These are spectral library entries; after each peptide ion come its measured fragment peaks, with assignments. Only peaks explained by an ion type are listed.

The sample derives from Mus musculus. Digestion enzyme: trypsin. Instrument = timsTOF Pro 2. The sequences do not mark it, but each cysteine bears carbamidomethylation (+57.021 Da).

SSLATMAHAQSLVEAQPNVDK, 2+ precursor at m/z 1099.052
361.20  108 = y3
442.23  96 = b5-H2O
460.24  108 = b5
554.29  87 = y5-H2O
555.28  283 = y5-NH3
572.30  999 = y5
662.31  127 = b7
682.35  117 = y6-H2O
700.37  157 = y6
740.86  115 = b15-NH3²⁺
771.40  151 = y7
799.38  262 = b8
870.41  162 = b9
900.44  286 = y8
998.47  192 = b10
1012.01  123 = y19²⁺
1017.48  136 = b20-NH3²⁺
1297.64  112 = b13
1327.67  144 = y12
1426.72  88 = b14
1535.78  87 = y14
1607.80  81 = b16-H2O
1625.80  282 = b16
Certainty: 99%